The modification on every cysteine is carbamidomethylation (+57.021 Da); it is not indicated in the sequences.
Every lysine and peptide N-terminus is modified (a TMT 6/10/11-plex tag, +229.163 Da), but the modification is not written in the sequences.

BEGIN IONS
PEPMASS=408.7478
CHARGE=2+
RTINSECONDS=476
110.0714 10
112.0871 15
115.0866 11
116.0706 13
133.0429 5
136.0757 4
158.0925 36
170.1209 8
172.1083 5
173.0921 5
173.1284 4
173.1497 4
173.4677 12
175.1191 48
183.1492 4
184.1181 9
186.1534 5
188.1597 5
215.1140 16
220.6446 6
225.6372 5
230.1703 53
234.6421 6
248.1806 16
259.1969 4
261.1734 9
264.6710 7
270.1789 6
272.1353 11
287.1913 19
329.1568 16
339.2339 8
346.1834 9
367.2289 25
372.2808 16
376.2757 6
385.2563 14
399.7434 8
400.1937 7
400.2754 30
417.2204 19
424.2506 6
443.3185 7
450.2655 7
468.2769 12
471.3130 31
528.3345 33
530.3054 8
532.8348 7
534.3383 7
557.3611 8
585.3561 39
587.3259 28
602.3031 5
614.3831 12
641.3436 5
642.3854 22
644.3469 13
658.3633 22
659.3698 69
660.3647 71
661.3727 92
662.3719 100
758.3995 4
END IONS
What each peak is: 175.12 is y1, 346.18 is y4, 417.22 is y5, 530.31 is y6, 287.19 is b1, 400.28 is b2, 471.31 is b3, 528.33 is b4, 585.36 is b5, 158.09 is y1-NH3, 215.11 is y2-NH3, 272.14 is y3-NH3, 329.16 is y4-NH3, 400.19 is y5-NH3, 259.20 is a1, 372.28 is a2, 443.32 is a3, 557.36 is a5, 399.74 is parent-H2O^2, 112.09 is imm R-NH3, 230.17 is intact tag
Suggested sequence: GLAGGGR, 0.99
Theoretical neutral mass: 815.4816 Da
Matched intensity: 38%
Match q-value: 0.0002
Protein: Small ribosomal subunit protein uS7m (CTHT_0042390, G0SAI3)
Species: Chaetomium thermophilum
Neutral mass: 815.481 Da

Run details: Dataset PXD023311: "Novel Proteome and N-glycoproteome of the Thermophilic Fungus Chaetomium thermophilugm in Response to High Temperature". The specimen is from Thermochaetoides thermophila. Experimental condition: strain: CGMCC 3.17990; material: mycelium; medium: CCM medium; time: 3 days growth; temperature: 30, 50 and 55 °C mixed in one TMT set; fraction: 15. Protein digestion was performed with trypsin. The fragmentation method was HCD, and the measurements were made on Q Exactive Plus.